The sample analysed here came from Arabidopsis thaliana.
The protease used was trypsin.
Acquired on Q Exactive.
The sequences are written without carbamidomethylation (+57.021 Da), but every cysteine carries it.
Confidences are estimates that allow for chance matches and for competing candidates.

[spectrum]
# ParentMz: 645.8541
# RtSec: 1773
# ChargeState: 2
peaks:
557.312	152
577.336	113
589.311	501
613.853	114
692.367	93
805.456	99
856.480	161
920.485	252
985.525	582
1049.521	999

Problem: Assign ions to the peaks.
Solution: y9 (1049.521), y9-CH4SO (985.525), y10++ (589.311), y8 (920.485), y8-CH4SO (856.480), y10-CH4SO++ (557.312), p-CH4SO++ (613.853), y5 (577.336), y7 (805.456), y6 (692.367)

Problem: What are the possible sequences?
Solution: LKEDLDVM[Oxidation]LAK [99%]

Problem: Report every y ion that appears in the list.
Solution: y5, y6, y7, y8, y9 and y10.

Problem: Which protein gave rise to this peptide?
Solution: Uncharacterized protein (AN1_LOCUS18740, A0A654FR33), residues 56 to 66 (shared; other genes: 3).

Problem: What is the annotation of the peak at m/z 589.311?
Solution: The ion y10++ accounts for m/z 589.311: the last 10 residues (KEDLDVMLAK), charge 2+.